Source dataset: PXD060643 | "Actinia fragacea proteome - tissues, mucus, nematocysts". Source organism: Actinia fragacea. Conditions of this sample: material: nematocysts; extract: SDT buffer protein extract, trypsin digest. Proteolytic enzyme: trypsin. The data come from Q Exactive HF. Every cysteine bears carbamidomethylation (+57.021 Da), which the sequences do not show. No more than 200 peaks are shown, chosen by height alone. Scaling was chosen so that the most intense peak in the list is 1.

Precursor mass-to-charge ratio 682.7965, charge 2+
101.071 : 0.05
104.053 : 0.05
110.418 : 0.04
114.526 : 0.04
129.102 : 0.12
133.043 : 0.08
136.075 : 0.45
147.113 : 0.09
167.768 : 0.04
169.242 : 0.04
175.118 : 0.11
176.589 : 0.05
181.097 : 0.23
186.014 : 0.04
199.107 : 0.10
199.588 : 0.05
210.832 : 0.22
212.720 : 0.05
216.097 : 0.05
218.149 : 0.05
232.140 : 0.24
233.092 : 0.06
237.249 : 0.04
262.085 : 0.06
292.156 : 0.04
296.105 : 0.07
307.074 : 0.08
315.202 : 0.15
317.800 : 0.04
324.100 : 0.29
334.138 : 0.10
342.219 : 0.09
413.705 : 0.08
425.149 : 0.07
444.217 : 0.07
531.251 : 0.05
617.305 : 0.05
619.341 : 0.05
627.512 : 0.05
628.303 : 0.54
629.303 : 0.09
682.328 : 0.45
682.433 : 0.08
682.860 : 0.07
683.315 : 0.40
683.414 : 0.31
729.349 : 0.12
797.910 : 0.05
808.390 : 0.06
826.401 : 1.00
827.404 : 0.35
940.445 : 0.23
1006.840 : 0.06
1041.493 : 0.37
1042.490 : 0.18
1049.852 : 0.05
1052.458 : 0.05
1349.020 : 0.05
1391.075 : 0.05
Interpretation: YCTNPTPSPDGR (0.99)
Mods: only the fixed ones
Theoretical neutral mass: 1363.5827 Da
Share of listed intensity explained: 60%
Bond coverage: 9 of 11
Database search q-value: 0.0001
From protein: Uncharacterized protein LOC116293538 isoform X1 (LOC116293538, A0A6P8HKE0)
Location: 1565-1576
Measured neutral mass: 1363.578 Da
Residues the ladder does not order: Y1-C2, P9-D10
Fragment matches:
133.043 immonium C(cam)
136.075 immonium Y
175.118 y1
181.097 PT-H2O internal
199.107 PT internal
216.097 TN internal
232.140 y2
262.085 CT internal
296.105 a2
324.100 b2
413.705 y8^2+
425.149 b3
444.217 y4
531.251 y5
628.303 y6
629.303 y6 M+1
729.349 y7
808.390 y8-H2O
826.401 y8
827.404 y8 M+1
940.445 y9
1041.493 y10
1042.490 y10 M+1